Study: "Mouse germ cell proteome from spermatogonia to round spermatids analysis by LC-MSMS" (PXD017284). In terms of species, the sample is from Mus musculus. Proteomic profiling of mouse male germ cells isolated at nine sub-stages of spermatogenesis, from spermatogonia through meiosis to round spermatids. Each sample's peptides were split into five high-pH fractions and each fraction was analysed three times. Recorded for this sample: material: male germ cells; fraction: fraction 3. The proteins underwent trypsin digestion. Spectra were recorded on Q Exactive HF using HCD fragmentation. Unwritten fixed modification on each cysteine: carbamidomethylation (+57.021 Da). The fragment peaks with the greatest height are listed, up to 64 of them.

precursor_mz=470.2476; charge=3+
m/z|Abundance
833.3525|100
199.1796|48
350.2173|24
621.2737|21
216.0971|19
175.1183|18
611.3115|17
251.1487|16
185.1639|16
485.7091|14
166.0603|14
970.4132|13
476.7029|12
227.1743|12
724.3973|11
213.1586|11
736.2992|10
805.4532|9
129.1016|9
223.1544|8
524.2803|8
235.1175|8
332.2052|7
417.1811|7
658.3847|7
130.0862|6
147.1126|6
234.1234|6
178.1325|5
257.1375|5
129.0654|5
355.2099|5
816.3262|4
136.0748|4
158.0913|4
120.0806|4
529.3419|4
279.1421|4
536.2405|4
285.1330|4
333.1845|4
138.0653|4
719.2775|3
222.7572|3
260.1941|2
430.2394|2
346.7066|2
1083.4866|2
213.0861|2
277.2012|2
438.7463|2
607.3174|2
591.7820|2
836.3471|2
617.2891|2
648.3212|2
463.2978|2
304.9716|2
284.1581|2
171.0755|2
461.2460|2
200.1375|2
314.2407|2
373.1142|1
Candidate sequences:
  LLVIHPDCQSAR | very strong
Mods: only the fixed ones
Precursor mass error: -5.9 ppm
Intensity explained: 69%
Backbone bonds with an ion: 10 of 11
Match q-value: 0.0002
Source protein: E3 ubiquitin-protein ligase TRIM71 (Trim71, Q1PSW8)
Neutral mass: 1407.721 Da
Stretches of unproven order: S10-A11
Peak annotations: 833.35 (y_7); 199.18 (a_2); 350.22 (internal VIH); 621.27 (y_5); 216.10 (internal QS); 175.12 (y_1); 251.15 (internal IH); 185.16 (internal LV-CO); 485.71 (y_8^2+); 970.41 (y_8); 476.70 (y_8-H2O^2+); 227.17 (b_2); 213.16 (internal LV); 736.30 (y_6); 223.15 (internal IH-CO); 235.12 (internal HP); 417.18 (y_7^2+); 816.33 (y_7-NH3); 158.09 (y_1-NH3); 333.18 (y_3); 719.28 (y_6-NH3); 1083.49 (y_9); 213.09 (internal PD); 591.78 (y_10^2+); 648.32 (y_11^2+); 463.30 (internal LVIH); 461.25 (y_4); 373.11 (internal PDC)